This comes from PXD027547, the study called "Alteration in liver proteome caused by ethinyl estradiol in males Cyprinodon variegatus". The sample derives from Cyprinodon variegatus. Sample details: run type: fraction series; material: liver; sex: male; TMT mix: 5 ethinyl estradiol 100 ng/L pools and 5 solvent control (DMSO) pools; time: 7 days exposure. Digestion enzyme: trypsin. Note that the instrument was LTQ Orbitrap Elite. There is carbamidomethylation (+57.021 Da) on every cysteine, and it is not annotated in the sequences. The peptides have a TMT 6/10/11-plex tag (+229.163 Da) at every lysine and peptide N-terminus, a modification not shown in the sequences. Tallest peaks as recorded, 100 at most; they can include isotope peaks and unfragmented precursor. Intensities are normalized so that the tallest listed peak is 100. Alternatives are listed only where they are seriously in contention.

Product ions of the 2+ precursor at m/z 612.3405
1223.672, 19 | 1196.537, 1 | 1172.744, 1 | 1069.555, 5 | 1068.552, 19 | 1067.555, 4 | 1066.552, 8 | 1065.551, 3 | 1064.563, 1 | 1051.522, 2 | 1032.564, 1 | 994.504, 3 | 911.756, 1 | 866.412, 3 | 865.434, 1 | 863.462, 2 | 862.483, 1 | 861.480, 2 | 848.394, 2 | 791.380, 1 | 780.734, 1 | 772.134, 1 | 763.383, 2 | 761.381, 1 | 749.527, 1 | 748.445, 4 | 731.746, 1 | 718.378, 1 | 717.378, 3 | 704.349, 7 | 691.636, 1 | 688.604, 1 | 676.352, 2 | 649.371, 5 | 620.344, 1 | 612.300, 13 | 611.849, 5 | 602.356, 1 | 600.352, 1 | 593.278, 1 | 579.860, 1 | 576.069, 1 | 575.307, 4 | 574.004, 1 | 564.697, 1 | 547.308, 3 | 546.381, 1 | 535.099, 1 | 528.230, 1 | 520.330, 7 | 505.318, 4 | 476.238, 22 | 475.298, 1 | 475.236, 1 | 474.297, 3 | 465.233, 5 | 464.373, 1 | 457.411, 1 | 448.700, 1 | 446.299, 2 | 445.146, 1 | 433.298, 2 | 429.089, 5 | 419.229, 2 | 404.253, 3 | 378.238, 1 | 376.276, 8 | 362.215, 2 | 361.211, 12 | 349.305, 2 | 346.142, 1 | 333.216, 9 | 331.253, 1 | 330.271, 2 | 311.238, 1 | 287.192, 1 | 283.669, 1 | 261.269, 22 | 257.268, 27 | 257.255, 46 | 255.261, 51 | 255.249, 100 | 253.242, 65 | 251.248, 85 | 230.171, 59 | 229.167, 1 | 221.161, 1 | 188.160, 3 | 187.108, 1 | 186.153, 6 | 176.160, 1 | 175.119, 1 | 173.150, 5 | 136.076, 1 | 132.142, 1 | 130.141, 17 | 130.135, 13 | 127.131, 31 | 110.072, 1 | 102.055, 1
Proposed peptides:
* MDVESGK	90%
PTMs: only the fixed ones; Calculated mass: 1222.6633 Da; Backbone bonds with an ion: 6 of 6; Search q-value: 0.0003; Source protein: Uncharacterized protein (A0A3Q2EF52); Organism: Cyprinodon variegatus; Residues the ladder does not order: none
Assigned peaks:
230.171: intact tag
127.131: reporter ion
476.238: b2
1223.672: precursor
130.141: reporter ion
130.135: reporter ion
361.211: b1
333.216: a1
376.276: y1
704.349: b4
520.330: y3
649.371: y4
575.307: b3
748.445: y5
547.308: a3
433.298: y2
863.462: y6
848.394: b6
763.383: a5
362.215: b1+i
676.352: a4
791.380: b5
102.055: immonium E